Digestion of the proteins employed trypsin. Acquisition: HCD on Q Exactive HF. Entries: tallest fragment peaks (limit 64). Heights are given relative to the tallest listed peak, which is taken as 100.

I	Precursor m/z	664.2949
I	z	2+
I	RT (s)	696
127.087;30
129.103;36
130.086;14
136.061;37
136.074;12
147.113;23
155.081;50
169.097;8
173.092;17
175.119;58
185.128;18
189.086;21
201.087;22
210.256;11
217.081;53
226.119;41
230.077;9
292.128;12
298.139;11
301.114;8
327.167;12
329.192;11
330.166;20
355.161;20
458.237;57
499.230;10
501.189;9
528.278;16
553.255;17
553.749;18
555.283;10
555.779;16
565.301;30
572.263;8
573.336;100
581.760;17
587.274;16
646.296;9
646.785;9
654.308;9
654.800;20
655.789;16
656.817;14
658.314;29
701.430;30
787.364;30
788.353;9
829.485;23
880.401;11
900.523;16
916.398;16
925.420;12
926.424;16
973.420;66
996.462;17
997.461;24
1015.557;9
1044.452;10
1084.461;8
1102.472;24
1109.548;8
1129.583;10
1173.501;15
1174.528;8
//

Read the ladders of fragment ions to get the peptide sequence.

The precursor m/z of 664.2949 at charge 2+ translates to a neutral mass of 1326.575 Da.

y ions, from the C-terminus, starting at water plus a proton (19.018):
y1 175.119: +156.101 = R
y(n) 458.237: +283.118 = maybe P + W; order not shown
y(n) 587.274: +129.037 = E
y(n) 658.314: +71.040 = A
y(n) 787.364: +129.050 = E
y(n) 916.398: +129.034 = E
y(n) 973.420: +57.022 = G
y(n) 1102.472: +129.052 = E
y(n) 1173.501: +71.029 = A
From: last y ion; to: whole peptide (MH+); difference: 154.08 = maybe G + P; order not shown

b series, read from the N-terminus, beginning at a proton (1.007):
b2 155.081: +154.074 = maybe G + P; order not shown
b3 226.119: +71.038 = A
b4 355.161: +129.042 = E

These singly charged ions give only part of the sequence: <gap 154.074>AEGEEAE<gap 283.118>R.

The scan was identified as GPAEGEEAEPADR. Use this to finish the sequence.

GP weighs 154.074, for the gap of 154.074.
PAD weighs 283.117, for the gap of 283.118.
Whole peptide: calculated 1326.569 Da, measured 1326.575.

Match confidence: 0.99
Fragment ions: a2 (127.087), b2 (155.081), y1 (175.119), b3 (226.119), PAE internal (298.139), a4 (327.167), b4 (355.161), y4 (458.237), y5 (587.274), y6 (658.314), y7 (787.364), y8 (916.398), y9 (973.420), y10-H2O (1084.461), y10 (1102.472), y11 (1173.501)